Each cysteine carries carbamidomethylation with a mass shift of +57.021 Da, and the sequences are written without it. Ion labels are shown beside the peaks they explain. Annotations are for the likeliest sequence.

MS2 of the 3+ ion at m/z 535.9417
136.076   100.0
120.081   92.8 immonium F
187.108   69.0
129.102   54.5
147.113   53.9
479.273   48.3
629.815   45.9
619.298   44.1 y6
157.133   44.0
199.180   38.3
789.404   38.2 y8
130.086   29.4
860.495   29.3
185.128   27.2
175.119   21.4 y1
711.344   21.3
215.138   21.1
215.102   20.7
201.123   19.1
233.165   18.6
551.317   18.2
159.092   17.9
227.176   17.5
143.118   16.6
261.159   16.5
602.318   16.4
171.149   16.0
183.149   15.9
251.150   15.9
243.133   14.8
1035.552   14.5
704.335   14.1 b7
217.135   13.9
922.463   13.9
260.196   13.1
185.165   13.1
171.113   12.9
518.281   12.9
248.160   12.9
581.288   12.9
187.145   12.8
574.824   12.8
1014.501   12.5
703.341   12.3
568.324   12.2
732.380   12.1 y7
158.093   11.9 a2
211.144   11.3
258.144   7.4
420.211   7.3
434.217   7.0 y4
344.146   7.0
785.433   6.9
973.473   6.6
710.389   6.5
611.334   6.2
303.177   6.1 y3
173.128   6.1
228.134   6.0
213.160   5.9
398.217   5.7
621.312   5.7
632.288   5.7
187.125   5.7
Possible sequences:
  NASNVAFIGIGQMGAR - very likely, 90%
Chemical formula: C68H112N22O21S; Monoisotopic mass: 1604.8093 Da; Error: -3.8 ppm; Share of listed intensity explained: 19%; Species: Psylliodes chrysocephalus; Precursor neutral mass: 1604.803 Da; Residues the ladder does not order: N1-F7, G11-Q12, G14-A15

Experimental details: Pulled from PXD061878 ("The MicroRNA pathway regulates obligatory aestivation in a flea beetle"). The material is from Psylliodes chrysocephalus. Experimental condition: material: whole body, adult females (pool of 4). Proteins were cut into peptides with trypsin. The mass spectrometer used was Q Exactive, with HCD as the fragmentation method.